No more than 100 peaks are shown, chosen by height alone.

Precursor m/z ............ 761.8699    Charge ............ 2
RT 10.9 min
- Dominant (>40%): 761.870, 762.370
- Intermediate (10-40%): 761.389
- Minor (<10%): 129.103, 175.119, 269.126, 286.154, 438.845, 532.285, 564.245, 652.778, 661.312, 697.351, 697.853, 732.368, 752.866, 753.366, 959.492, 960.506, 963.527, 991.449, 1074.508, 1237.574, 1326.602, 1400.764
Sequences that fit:
- ERYDNLAEQTQR (confident)
Mods: none
Formula: C62H99N21O24
Calculated monoisotopic mass: 1521.7172 Da
Error: +5.3 ppm
Intensity explained: 91%
Bonds covered: 7 of 11
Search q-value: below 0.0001
Organism: Acididesulfobacillus acetoxydans
Precursor neutral mass: 1521.725 Da
Peak assignments: y1 +R = 175.119 | y4 +QTQ = 532.285 | y6 +AE = 732.368 | y8 +NL = 959.492 | y9 +D = 1074.508 | y10 +Y = 1237.574 | y11++ +R = 697.351 | b2 +ER = 286.154 | b4 +YD = 564.245 | b8 = 991.449 | b2-NH3 = 269.126 | precursor-H2O++ = 752.866 | precursor++ = 761.870 | y11++ 13C = 697.853 | precursor-H2O++ 13C = 753.366 | precursor++ 13C = 762.370

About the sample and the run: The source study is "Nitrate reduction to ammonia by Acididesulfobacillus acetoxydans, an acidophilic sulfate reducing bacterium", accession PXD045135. Origin (species): Acididesulfobacillus acetoxydans. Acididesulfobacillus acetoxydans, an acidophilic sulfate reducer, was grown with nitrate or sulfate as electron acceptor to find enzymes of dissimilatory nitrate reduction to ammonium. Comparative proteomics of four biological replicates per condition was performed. Conditions of this sample: strain: DSM 29876; material: cells; medium: anoxic basal medium with glycerol and yeast extract; time: mid-exponential phase; treatment: sulfate as electron acceptor (20 mM sulfate). For digestion, trypsin was used. Run on Orbitrap Exploris 480, fragmented with HCD.